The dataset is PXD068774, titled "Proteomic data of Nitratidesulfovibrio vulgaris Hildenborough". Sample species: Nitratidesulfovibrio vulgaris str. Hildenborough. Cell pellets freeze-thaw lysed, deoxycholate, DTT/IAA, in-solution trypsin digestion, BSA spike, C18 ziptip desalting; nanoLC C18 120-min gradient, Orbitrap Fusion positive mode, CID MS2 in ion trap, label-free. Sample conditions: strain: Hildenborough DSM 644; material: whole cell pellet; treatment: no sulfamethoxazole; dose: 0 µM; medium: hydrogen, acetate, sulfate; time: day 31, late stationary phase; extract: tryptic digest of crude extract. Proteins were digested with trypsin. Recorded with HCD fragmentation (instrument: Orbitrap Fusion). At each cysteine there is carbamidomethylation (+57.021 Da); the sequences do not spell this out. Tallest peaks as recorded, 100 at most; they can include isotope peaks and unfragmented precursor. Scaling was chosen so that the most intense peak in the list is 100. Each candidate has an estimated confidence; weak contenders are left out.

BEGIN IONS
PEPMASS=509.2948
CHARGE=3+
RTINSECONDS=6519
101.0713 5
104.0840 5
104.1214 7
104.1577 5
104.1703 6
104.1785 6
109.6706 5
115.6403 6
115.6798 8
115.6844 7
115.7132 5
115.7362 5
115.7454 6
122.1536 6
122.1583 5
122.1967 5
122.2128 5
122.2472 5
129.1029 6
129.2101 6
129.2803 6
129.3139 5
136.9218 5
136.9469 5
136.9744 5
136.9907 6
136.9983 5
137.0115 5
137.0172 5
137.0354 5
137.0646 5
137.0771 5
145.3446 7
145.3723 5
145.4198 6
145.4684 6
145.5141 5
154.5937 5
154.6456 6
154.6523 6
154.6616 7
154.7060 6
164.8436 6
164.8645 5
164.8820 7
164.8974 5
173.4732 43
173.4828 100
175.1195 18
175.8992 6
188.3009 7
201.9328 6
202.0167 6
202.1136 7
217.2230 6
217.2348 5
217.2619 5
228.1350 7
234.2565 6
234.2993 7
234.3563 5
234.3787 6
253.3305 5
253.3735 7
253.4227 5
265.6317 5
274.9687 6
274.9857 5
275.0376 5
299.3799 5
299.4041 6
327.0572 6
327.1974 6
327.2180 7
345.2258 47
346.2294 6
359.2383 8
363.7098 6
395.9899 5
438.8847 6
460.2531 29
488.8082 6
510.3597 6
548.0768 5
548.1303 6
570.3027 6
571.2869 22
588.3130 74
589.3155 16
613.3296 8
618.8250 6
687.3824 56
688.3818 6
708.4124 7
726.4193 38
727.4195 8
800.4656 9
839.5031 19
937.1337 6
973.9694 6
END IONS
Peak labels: 101.0713 = immonium Q, 175.1195 = y1, 327.2180 = y3-H2O, 345.2258 = y3, 346.2294 = y3 M+1, 363.7098 = b7^2, 460.2531 = y4, 570.3027 = y5-H2O, 571.2869 = y5-NH3, 588.3130 = y5, 589.3155 = y5 M+1, 687.3824 = y6, 688.3818 = y6 M+1, 708.4124 = b7-H2O, 726.4193 = b7, 727.4195 = b7 M+1, 800.4656 = y7, 839.5031 = b8
Best candidate: LKNLGAEIVQDGLR
Confidence: 90%
Other contenders: none found
Modifications: none
Chemical formula: C66H116N20O21
Precursor error: +0.1 ppm
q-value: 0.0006
Organism: Nitratidesulfovibrio vulgaris
Precursor neutral mass: 1524.863 Da
Order taken from the database: L1-E7, G12-L13